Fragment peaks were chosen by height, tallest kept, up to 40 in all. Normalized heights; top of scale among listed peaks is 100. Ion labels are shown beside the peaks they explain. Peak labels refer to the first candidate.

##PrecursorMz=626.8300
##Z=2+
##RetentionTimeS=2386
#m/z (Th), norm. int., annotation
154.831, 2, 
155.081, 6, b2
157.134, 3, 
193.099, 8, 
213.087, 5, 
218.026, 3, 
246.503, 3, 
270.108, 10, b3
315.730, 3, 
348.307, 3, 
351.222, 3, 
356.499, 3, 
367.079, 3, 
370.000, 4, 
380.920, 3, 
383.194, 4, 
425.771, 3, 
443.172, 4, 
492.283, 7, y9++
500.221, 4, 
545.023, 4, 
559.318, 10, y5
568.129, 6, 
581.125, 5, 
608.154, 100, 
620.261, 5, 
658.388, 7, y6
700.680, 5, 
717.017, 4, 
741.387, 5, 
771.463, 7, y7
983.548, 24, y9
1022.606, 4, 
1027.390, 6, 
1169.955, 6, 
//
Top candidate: GPDPDLVAIAER, strong
Modifications: none; Chemical formula: C54H89N15O19; Calculated monoisotopic mass: 1251.6459 Da; Mass error: -0.4 ppm; Bond coverage: 5 of 11; Precursor neutral mass: 1251.645 Da; Stretches of unproven order: G1-P2, P4-D5, A8-R12

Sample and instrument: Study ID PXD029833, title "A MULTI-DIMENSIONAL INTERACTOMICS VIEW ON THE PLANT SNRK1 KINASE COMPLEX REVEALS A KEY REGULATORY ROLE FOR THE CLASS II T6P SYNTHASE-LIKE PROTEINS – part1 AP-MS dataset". The sample derives from Arabidopsis thaliana. The digest was prepared with trypsin.